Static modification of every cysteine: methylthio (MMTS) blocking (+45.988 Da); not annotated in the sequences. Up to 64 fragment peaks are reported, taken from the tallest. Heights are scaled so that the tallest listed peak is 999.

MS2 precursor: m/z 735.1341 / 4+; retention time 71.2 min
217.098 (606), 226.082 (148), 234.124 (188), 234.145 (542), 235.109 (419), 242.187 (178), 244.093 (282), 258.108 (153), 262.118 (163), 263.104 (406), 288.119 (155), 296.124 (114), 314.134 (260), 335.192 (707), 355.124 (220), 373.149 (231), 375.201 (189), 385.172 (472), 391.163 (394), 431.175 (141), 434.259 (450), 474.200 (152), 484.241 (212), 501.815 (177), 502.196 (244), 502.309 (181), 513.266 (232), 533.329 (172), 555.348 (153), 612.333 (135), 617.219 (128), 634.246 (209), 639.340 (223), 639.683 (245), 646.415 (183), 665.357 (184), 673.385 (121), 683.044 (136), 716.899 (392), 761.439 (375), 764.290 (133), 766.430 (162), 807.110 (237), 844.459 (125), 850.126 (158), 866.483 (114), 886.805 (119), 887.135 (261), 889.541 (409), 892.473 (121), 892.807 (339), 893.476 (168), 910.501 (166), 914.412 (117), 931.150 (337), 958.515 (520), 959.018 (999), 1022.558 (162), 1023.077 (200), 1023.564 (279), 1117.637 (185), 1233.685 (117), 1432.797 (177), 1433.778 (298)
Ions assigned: y2 = 234.145 | y3 = 335.192 | y4 = 434.259 | y5 = 533.329 | y6 = 646.415 | y7 = 761.439 | y8 = 889.541 | y9++ = 501.815 | y10 = 1117.637 | y12++ = 673.385 | y13 = 1432.797 | y13++ = 716.899 | y14++ = 766.430 | y16++ = 866.483 | y18++ = 958.515 | y18+++ = 639.340 | y19++ = 1022.558 | y24+++ = 892.473 | b2 = 263.104 | b3 = 391.163 | b5 = 634.246 | b25+++ = 931.150 | b3-H2O = 373.149 | b4-H2O = 502.196 | b5-NH3 = 617.219 | b6-NH3 = 764.290 | a2 = 235.109 | int(NF-CO) = 234.124 | int(LK) = 242.187 | int(DQ) = 244.093 | int(QE) = 258.108 | int(NF) = 262.118 | int(SEA) = 288.119 | int(PSE-H2O) = 296.124 | int(PSE) = 314.134 | int(NFL) = 375.201 | int(PSEA) = 385.172 | int(SLDD) = 431.175 | int(PSEAV) = 484.241 | y24+++ isotope = 892.807 | y18++ isotope = 959.018
Best hit: FDQENFLKPSEAVSLDDIKDLVVTSK (0.99)
Modifications: none; Calculated mass: 2936.5019 Da; Precursor error: +1.8 ppm; Backbone bonds with an ion: 19 of 25; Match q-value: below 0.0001; Residues whose order the peaks leave open: F1-D2, E4-N5, F6-L7, P9-S10, E11-A12, L15-D16

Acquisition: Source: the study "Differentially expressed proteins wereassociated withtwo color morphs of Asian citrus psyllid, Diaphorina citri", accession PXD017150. The sample originates from Diaphorina citri. The peptides result from digestion with trypsin. The instrument was Q Exactive.